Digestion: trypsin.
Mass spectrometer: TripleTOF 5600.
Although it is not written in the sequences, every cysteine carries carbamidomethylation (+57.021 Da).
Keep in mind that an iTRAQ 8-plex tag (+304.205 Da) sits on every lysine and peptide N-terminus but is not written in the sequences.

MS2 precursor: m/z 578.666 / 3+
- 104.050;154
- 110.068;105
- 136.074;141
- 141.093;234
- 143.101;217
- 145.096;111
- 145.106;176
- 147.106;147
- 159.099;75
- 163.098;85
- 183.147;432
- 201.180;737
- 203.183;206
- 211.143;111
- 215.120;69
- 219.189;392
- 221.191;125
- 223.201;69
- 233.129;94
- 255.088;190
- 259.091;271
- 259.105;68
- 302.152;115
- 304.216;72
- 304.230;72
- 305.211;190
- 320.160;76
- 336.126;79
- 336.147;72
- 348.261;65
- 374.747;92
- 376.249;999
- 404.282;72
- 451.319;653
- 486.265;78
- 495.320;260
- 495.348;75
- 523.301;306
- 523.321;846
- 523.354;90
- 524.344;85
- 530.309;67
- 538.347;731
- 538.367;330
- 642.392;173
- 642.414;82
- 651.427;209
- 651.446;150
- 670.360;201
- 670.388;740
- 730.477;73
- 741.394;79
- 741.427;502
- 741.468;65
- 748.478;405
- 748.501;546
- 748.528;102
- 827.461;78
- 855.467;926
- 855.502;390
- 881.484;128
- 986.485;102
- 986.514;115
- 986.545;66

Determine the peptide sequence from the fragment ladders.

From precursor m/z 578.666 and charge 3+, the neutral mass comes to 1732.976 Da.

y ions read from the C-terminal end; the starting point is water plus a proton (19.018):
y1 451.319: +432.301 = K(+304.21)
y2 538.347: +87.028 = S
y3 651.427: +113.080 = L/I
y4 748.478: +97.051 = P
From the final y ion to the whole peptide (MH+): 985.51 = residues not identified by this step

b ions in order from the N-terminus, measured from a proton (1.007):
b1 376.249: +375.242 = A with the terminal +304.21
b2 523.321: +147.072 = F
b3 670.388: +147.067 = F
b4 741.427: +71.039 = A
b5 855.467: +114.040 = N
b6 986.514: +131.047 = M

Peptide matched to the spectrum: AFFANMPLSK, computed mass 1732.980 Da. The ladders do not distinguish L from I.

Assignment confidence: very high, 99%
Matched peaks:
| m/z | ion |
|---|---|
| 451.319 | y_1 |
| 538.347 | y_2 |
| 651.427 | y_3 |
| 748.478 | y_4 |
| 374.747 | y_4^2 |
| 376.249 | b_1 |
| 523.321 | b_2 |
| 670.388 | b_3 |
| 741.427 | b_4 |
| 855.467 | b_5 |
| 986.514 | b_6 |
| 730.477 | y_4-H2O |
| 348.261 | a_1 |
| 495.320 | a_2 |
| 642.392 | a_3 |
| 211.143 | internal PL |
| 104.050 | immonium M |
| 305.211 | tag ion |